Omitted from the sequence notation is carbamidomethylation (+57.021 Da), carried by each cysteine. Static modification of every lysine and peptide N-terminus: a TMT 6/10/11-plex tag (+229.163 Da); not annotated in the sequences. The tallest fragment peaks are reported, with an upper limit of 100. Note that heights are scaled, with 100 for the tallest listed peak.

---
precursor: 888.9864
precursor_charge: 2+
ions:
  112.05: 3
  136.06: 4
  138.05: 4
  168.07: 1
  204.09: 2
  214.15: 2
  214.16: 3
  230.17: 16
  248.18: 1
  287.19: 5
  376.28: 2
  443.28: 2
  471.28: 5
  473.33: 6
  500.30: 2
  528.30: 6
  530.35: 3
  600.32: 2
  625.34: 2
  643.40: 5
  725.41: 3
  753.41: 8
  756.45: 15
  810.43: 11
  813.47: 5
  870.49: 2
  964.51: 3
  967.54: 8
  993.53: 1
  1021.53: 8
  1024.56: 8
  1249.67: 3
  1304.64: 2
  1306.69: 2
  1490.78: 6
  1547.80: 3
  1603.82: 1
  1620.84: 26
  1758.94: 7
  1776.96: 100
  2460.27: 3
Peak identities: 376.28 y1 +K; 473.33 y2 +P; 530.35 y3 +G; 643.40 y4 +P[Oxidation]; 756.45 y5 +P[Oxidation]; 813.47 y6 +G; 870.49 y7 +G; 967.54 y8 +P; 1024.56 y9 +G; 1249.67 y11 +PQ; 1306.69 y12 +G; 1490.78 y14 +PS; 287.19 b1 +G; 471.28 b3 +PS; 528.30 b4 +G; 753.41 b6 +PQ; 810.43 b7 +G; 964.51 b9 +PG; 1021.53 b10 +G; 1304.64 b13 +P[Oxidation]P[Oxidation]G; 443.28 a3; 500.30 a4; 725.41 a6; 993.53 a10; 1776.96 prec; 230.17 cleaved tag
Best match: GPSGPQGPGGP[Oxidation]P[Oxidation]GPK
Match probability: 90%
PTMs: oxidation on P11 and oxidation on P12 | Elemental formula: C72[13C]8H127N19[15N]2O24 | Calculated monoisotopic mass: 1775.9572 Da | Protein match: Collagen alpha-1(I) chain (COL1A1, P02452) | Species: Homo sapiens

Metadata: Source species: Homo sapiens. Conditions of this sample: material: esophageal biopsy; multiplexed: Barrett's esophagus, paired adjacent normal and non-Barrett's control biopsies. Protease: trypsin. Spectra were acquired on Q Exactive HF-X. Note that fragments of known charge are reported as if singly charged.